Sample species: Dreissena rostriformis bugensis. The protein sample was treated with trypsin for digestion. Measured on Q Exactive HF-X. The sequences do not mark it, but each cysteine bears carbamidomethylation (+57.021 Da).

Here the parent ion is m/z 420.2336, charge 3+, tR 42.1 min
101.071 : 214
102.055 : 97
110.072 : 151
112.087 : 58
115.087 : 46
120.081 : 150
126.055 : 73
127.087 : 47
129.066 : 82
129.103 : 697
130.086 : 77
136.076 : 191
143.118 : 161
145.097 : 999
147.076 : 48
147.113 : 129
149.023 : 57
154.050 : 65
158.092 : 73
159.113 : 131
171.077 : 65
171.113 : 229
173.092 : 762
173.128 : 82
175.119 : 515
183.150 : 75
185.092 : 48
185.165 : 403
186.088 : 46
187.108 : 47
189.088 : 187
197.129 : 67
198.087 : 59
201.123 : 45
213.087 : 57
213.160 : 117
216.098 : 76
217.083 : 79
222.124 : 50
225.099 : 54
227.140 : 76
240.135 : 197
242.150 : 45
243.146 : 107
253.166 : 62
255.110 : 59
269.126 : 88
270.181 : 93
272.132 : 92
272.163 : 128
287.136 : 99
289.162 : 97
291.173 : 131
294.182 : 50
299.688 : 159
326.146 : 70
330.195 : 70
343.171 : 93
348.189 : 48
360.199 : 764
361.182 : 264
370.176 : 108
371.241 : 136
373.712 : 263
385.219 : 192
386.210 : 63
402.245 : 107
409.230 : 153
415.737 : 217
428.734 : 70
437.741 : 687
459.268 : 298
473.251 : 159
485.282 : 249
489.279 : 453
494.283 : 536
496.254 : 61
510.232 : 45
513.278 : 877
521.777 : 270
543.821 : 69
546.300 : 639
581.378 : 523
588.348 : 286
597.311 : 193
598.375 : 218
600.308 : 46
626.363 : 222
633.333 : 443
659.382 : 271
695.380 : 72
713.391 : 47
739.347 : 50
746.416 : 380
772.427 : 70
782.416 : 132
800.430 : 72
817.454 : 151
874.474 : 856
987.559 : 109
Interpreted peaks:
101.071: Imm-Q
112.087: Imm-R-NH3
127.087: b2-NH3 2+
158.092: y1-NH3
175.119: y1
253.166: b2-NH3
289.162: y2
343.171: y3-NH3
360.199: y3
373.712: y7 2+
385.219: b3
428.734: y8-H2O 2+
437.741: y8 2+
459.268: y4
485.282: a4
496.254: b4-NH3
513.278: b4
546.300: y5
626.363: b5
633.333: y6
695.380: b6-H2O
713.391: b6
746.416: y7
772.427: a7
782.416: b7-H2O
800.430: b7
874.474: y8
Sequences that fit:
1. IRDQLSSVANR [99%]
Mods: none
Molecular formula: C51H91N19O18
Monoisotopic mass: 1257.6789 Da
Error: +0.0 ppm
Explained intensity: 39%
Protein: COMM domain-containing protein (DPMN_012794, A0A9D4N7P6)
Neutral mass: 1257.679 Da
Probable co-eluting peptide: TAVLGASAVKGER (3+), giving b2 173.092, b3 272.163, y3 361.182, y4 489.279, y5 588.348, y6 659.382, y8 817.454, y10 987.559